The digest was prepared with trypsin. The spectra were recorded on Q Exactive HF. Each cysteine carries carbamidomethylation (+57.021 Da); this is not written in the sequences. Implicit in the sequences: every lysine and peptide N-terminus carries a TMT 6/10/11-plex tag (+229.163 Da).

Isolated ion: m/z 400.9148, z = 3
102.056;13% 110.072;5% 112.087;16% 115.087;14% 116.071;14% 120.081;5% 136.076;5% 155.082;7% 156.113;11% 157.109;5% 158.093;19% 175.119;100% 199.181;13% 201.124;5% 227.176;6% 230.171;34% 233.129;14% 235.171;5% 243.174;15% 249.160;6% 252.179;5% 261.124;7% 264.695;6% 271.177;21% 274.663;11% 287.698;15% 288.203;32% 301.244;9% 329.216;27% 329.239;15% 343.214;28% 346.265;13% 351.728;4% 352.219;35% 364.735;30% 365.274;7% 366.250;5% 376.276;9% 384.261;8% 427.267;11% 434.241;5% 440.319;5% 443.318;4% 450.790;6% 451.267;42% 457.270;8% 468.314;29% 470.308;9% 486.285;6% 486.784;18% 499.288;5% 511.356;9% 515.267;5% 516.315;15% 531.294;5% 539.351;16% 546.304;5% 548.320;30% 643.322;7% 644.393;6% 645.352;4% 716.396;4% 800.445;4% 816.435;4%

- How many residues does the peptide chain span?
  8 amino acid residues.

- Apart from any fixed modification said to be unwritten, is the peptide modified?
  Modifications to report: none.

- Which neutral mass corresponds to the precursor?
  Computed: 1199.723 Da. Method: (m/z − 1.00728) × 3.

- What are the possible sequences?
  1. VRAEDLLR	0.99

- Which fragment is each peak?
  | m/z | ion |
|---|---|
| 175.119 | y1 |
| 230.171 | tag ion |
| 288.203 | y2 |
| 468.314 | b2-NH3 |
| 343.214 | b4 2+ |
| 271.177 | y2-NH3 |
| 158.093 | y1-NH3 |
| 539.351 | b3-NH3 |
| 112.087 | R-NH3 immonium |
| 329.239 | b1 |
| 516.315 | y4 |
| 243.174 | b2 2+ |
| 102.056 | E immonium |
| 301.244 | a1 |
| 457.270 | b6 2+ |
| 384.261 | y3-NH3 |
| 499.288 | y4-NH3 |
| 157.109 | y1-H2O |
| 645.352 | y5 |
| 800.445 | b5 |
| 716.396 | y6 |

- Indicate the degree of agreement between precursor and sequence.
  The error is +3.0 ppm, given a calculated m/z of 400.9136.

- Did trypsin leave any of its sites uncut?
  The number of missed sites is 1: after R2.

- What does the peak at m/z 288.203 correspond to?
  For m/z 288.203, the assignment is y2: the last 2 residues (LR), charge 1+.